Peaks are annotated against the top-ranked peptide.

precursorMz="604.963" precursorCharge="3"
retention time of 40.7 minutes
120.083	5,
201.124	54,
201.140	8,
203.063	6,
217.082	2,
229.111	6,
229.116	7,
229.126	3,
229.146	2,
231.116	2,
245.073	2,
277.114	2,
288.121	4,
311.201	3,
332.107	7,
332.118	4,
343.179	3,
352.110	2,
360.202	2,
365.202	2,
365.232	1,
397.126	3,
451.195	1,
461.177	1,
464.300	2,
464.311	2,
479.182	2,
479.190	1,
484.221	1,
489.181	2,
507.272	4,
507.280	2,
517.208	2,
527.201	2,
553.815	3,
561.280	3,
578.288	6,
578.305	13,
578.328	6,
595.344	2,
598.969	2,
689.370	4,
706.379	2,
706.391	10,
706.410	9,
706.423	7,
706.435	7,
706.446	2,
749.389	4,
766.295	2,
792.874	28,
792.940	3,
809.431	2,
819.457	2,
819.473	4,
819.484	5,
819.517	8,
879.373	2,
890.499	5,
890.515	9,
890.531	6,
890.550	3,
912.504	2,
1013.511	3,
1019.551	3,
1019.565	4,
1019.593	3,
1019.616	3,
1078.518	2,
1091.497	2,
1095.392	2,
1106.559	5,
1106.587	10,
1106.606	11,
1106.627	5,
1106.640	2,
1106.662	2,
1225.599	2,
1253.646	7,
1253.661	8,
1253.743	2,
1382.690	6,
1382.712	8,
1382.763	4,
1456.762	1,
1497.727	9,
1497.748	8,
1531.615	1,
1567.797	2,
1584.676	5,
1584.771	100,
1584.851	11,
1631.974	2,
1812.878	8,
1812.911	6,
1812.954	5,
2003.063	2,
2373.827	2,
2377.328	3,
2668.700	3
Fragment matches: y3 +RGQ (360.202), y4 +F (507.272), y5 +A (578.305), y6 +K (706.391), y7 +I (819.484), y8 +A (890.515), y9 +E (1019.565), y10 +S (1106.587), y10²⁺ (553.815), y11 +F (1253.661), y12 +E (1382.712), y13 +D (1497.727), y13²⁺ (749.389), y14 +S (1584.771), y14²⁺ (792.874), b2 +DI (229.116), y3-NH3 (343.179), y5-NH3 (561.280), y6-NH3 (689.370), y14-NH3 (1567.797), a2 (201.124), parent-H2O³⁺ (598.969), parent (1812.878), SD internal (203.063), SE internal (217.082), DE internal (245.073), EF internal (277.114), SEA internal (288.121), SDE internal (332.107), SDEF internal (479.182), imm. F (120.083)
Assignment: DISDEFSEAIKAFRGQ
Match confidence: confident, 99%
Modifications: none
Chemical formula: C79H121N21O28
Theoretical neutral mass: 1811.8690 Da
Explained intensity: 57%
Bonds covered: 12 of 15
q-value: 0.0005
Organism: Homo sapiens
Order taken from the database: D1-I2, R14-Q16

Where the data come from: Sample organism: Homo sapiens. There was no protease digestion in this experiment. The spectra were recorded on TripleTOF 5600.